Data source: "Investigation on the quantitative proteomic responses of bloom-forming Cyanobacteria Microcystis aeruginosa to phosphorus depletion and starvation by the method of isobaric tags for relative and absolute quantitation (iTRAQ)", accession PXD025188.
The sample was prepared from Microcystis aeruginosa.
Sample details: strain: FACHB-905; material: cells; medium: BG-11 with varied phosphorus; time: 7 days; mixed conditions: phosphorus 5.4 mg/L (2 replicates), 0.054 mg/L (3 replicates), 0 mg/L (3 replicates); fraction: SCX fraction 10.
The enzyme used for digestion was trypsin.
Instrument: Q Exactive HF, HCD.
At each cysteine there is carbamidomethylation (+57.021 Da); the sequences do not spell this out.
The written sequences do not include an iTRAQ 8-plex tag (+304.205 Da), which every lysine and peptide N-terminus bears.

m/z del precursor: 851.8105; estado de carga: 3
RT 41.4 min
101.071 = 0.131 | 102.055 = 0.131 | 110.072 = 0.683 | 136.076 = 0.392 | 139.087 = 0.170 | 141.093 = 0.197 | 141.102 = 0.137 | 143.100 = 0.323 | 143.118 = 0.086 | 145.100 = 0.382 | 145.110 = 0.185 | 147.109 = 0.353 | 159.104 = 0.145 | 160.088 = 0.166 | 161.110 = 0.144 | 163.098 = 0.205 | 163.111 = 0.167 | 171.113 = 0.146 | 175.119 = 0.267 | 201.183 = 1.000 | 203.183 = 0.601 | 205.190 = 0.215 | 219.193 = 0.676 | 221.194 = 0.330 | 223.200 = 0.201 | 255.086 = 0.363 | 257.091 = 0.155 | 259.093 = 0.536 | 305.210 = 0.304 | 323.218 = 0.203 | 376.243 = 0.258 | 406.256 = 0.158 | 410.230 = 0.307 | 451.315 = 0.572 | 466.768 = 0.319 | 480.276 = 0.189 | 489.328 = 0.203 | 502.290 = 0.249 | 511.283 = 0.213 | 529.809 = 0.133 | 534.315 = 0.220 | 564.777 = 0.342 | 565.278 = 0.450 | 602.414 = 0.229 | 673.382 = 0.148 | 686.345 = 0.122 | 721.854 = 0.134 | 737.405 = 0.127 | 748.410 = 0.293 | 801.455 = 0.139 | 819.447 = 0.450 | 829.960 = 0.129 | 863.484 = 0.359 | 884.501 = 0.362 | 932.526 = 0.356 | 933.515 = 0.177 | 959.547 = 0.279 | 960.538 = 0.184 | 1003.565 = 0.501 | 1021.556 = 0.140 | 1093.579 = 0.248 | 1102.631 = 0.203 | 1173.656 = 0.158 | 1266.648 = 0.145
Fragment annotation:
- y1, 175.119
- y8, 863.484
- y10, 1093.579
- y14^2+, 748.410
- b1, 376.243
- b2, 489.328
- b3, 602.414
- b6, 959.547
- imm. Q, 101.071
- imm. E, 102.055
- imm. H, 110.072
Plausible peptides:
1. ALINQDVAAFITEPIQGHGVR [0.90]
Modified residues: only the fixed ones
Share of listed intensity explained: 18%
Bond coverage: 8 of 20
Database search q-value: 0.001
Protein match: N-acetylornithine aminotransferase (argD, B0JLH6)
Protein positions: 190-210
Taxon: Microcystis aeruginosa